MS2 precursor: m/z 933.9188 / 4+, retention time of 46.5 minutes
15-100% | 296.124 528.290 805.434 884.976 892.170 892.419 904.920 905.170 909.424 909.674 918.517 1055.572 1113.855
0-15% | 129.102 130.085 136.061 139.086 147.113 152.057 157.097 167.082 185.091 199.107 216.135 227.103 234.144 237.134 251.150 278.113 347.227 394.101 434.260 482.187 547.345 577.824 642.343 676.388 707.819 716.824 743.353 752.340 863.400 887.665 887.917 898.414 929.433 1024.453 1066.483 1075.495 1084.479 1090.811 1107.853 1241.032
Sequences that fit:
- SPEGEQEDRPGLHAYEKEDS[Phospho]DEVHLEELSLSK, tentative, 55%
- S[Phospho]PEGEQEDRPGLHAYEKEDSDEVHLEELSLSK, tentative, 45%
Taxon: Homo sapiens
Neutral mass: 3731.646 Da
Labelled peaks (best match): {"147.11": "y1", "234.14": "y2", "347.23": "y3", "434.26": "y4", "547.35": "y5", "676.39": "y6", "805.43": "y7", "918.52": "y8", "1055.57": "y9", "528.29": "y9++", "577.82": "y10++", "642.34": "y11++", "185.09": "b2", "716.82": "b13++", "752.34": "b14++", "1084.48": "b19++", "129.10": "y1-H2O", "130.09": "y1-NH3", "216.14": "y2-H2O", "167.08": "b2-H2O", "296.12": "b3-H2O", "482.19": "b5-H2O", "707.82": "b13-H2O++", "1241.03": "b22-H3PO4++", "157.10": "a2", "909.42": "prec-H3PO4++++", "199.11": "internal-PE-CO", "227.10": "internal-PE", "237.13": "internal-VH", "251.15": "internal-LH", "909.67": "prec-H3PO4++++ isotope"}

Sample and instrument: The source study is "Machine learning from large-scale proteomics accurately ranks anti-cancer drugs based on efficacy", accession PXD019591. The sample comes from Homo sapiens. Sample conditions: material: cancer cell line. Proteins were proteolysed with trypsin. Acquisition instrument: Q Exactive Plus.